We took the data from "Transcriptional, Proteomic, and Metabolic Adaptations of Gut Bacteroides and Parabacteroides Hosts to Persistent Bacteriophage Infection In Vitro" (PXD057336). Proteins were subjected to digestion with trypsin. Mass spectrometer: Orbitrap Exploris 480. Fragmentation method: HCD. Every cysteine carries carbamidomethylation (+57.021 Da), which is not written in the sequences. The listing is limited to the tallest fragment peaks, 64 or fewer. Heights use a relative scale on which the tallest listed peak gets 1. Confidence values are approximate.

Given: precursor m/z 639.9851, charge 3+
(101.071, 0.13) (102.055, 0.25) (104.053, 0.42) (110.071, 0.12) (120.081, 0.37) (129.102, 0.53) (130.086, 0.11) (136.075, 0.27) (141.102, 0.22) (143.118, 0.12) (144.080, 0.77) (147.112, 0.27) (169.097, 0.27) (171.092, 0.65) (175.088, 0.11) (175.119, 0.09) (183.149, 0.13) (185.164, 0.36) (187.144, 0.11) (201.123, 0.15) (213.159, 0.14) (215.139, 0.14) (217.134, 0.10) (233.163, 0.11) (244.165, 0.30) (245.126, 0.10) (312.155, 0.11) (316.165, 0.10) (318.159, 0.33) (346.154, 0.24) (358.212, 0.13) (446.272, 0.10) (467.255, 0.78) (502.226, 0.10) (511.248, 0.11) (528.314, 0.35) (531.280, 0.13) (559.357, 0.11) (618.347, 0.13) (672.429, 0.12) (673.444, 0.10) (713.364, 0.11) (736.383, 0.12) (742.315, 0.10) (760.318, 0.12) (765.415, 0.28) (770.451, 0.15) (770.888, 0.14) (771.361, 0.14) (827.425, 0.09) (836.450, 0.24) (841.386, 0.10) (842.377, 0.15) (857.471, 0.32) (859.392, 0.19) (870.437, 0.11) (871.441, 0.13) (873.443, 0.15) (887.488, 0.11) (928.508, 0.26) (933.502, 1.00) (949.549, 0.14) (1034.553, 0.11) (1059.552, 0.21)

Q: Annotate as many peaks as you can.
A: 147.112 (y1) | 244.165 (y2) | 358.212 (y3) | 528.314 (y5) | 770.451 (y7) | 857.471 (y8) | 928.508 (y9) | 1059.552 (y10) | 760.318 (b7) | 859.392 (b8) | 129.102 (y1-H2O) | 130.086 (y1-NH3) | 171.092 (y3-NH3^2) | 511.248 (b5-H2O) | 742.315 (b7-H2O) | 841.386 (b8-H2O) | 842.377 (b8-NH3) | 102.055 (a1) | 104.053 (M immonium)

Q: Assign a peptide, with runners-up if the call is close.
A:
#1 ETANLCAVMASELGLNPK 0.99

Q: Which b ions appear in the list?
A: b7 and b8.

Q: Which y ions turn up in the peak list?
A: y1, y2, y3, y5, y7, y8, y9 and y10.